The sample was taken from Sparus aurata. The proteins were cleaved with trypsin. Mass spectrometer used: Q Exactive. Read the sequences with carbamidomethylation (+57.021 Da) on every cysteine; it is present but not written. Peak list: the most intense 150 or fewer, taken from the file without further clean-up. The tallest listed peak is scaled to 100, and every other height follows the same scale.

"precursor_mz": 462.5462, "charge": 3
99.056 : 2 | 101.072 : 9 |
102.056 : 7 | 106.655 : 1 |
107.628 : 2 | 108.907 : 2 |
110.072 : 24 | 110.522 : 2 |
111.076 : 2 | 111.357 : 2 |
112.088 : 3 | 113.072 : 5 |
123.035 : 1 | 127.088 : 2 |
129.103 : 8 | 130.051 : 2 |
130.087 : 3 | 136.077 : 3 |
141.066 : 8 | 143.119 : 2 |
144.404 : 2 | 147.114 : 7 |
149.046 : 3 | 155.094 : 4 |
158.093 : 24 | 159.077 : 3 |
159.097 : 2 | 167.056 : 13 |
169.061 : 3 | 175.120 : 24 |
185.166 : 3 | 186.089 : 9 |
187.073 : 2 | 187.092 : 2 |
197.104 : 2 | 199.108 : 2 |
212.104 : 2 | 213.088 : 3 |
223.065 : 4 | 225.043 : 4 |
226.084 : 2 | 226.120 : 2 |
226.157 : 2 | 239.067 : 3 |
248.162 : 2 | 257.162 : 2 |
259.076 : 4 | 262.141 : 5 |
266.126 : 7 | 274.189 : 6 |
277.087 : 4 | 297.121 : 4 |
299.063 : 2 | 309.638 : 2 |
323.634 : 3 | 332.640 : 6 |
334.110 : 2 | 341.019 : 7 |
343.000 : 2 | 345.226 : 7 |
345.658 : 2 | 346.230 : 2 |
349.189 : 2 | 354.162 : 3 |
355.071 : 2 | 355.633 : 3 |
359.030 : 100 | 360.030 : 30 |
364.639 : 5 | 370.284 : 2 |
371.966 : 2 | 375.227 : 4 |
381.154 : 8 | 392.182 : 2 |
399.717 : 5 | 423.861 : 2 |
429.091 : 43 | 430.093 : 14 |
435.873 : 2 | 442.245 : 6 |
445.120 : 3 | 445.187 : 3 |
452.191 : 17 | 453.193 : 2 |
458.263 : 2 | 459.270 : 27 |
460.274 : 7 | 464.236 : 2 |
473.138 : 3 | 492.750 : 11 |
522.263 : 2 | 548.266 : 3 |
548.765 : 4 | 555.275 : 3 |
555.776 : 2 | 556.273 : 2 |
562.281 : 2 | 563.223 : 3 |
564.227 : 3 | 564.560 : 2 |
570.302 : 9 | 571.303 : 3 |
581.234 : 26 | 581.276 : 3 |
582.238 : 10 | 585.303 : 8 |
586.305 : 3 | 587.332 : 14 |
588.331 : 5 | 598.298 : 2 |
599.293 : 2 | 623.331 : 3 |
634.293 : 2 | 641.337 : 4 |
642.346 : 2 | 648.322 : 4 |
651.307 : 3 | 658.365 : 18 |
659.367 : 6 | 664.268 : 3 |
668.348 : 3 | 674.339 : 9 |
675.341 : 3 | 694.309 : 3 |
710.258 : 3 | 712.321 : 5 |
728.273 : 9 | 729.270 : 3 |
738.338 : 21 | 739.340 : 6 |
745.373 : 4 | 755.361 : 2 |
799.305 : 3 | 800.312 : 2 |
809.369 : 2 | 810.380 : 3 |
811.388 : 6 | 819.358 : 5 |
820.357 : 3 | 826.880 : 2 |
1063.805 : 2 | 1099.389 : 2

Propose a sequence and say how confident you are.
HQDAEM(ox)AQNAVR
Certainty: 99%
Not ruled out: none

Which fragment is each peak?
101.072: imm Q | 102.056: imm E | 110.072: imm H | 111.076: imm H isotope | 112.088: imm R-NH3 | 158.093: y1-NH3 | 159.097: y1-NH3 isotope | 175.120: y1 | 257.162: y2-NH3 | 266.126: b2 | 274.189: y2 | 345.226: y3 | 346.230: y3 isotope | 355.633: b6-H2O++ | 364.639: b6++ | 381.154: b3 | 442.245: y4-NH3 | 452.191: b4 | 453.193: b4 isotope | 459.270: y4 | 460.274: y4 isotope | 563.223: b5-H2O | 570.302: y5-NH3 | 571.303: y5-NH3 isotope | 581.234: b5 | 582.238: b5 isotope | 587.332: y5 | 588.331: y5 isotope | 641.337: y6-NH3 | 642.346: y6-NH3 isotope | 658.365: y6 | 659.367: y6 isotope | 664.268: b6-CH4SO | 710.258: b6-H2O | 728.273: b6 | 729.270: b6 isotope | 799.305: b7 | 800.312: b7 isotope

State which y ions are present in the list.
y1, y2, y3, y4, y5 and y6.

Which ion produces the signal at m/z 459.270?
The peak at m/z 459.270 belongs to y4, i.e. the last 4 residues (NAVR), charge 1+.

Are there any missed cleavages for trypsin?
Zero missed sites.

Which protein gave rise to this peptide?
Catenin beta-1-like (LOC115575352, A0A671YBD4), residues 543 to 554; it is shared, with other genes numbering 1.